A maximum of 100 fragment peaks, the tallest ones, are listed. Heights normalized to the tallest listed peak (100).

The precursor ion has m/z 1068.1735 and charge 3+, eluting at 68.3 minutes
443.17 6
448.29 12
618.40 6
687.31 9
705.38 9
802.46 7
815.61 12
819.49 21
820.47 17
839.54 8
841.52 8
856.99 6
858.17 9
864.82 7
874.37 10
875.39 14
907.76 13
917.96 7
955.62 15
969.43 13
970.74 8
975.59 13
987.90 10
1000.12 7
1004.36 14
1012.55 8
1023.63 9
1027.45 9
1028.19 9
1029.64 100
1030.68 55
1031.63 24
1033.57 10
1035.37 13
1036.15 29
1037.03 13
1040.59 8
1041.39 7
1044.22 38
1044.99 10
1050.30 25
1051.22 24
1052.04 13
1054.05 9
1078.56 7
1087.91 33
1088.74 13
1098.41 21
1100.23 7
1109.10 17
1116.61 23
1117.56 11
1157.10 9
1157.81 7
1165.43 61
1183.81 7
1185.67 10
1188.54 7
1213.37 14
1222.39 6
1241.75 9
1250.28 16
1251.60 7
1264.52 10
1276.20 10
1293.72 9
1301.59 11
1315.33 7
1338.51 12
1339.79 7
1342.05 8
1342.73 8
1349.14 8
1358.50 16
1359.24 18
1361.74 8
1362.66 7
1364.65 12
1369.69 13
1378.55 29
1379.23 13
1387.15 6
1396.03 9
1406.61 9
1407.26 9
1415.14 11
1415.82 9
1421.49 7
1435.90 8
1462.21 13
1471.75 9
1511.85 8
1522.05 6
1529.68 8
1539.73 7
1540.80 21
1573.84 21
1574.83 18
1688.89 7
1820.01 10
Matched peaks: 448.29: y4, 618.40: y6, 687.31: b6-NH3 or y7-H2O, 705.38: y7, 802.46: y8-NH3, 815.61: y15 2+, 819.49: y8, 874.37: b8, 1012.55: y10-NH3, 1023.63: b18 2+, 1029.64: y10, 1030.68: y10 isotope, 1044.22: y19 2+, 1078.56: b19-H2O 2+, 1087.91: b19 2+, 1116.61: b10, 1117.56: b10 isotope, 1157.81: y11, 1165.43: y21 2+, 1183.81: b21-H2O 2+, 1342.73: b12-H2O, 1349.14: y25-H2O 2+, 1358.50: y25 2+, 1378.55: b25 2+, 1415.14: y26 2+, 1462.21: b27-H2O 2+ or y27-H2O 2+, 1573.84: b14, 1574.83: b14 isotope, 1688.89: b15
Candidate sequences:
  M[+15.9949]NLLSEGILEDENVDENNQPINSGISVDK - 99%
Chemical formula: C132H216N36O54S | Precursor error: +0.1 ppm | Intensity explained: 42% | Neutral mass: 3201.499 Da

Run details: Sample from Clostridioides difficile 630. Cytosolic protein from sonicated cells, 14N sample mixed 1:1 with 15N heavy standard, SDS-PAGE with 10 gel slices, in-gel trypsin digestion, iRT peptides; nanoLC C18 80 min gradient, LTQ Orbitrap Velos Pro, top-20 DDA. The sample: strain: 630Δerm; material: cells; extract: cytosolic protein fraction; medium: brain heart infusion (BHI) complex medium; time: late exponential phase; internal standard: 15N-labelled cells grown on 15N-CDCM. The peptides come from proteins digested with trypsin. Instrument: LTQ Orbitrap Velos, CID. Fragment tolerance: 0.5 m/z.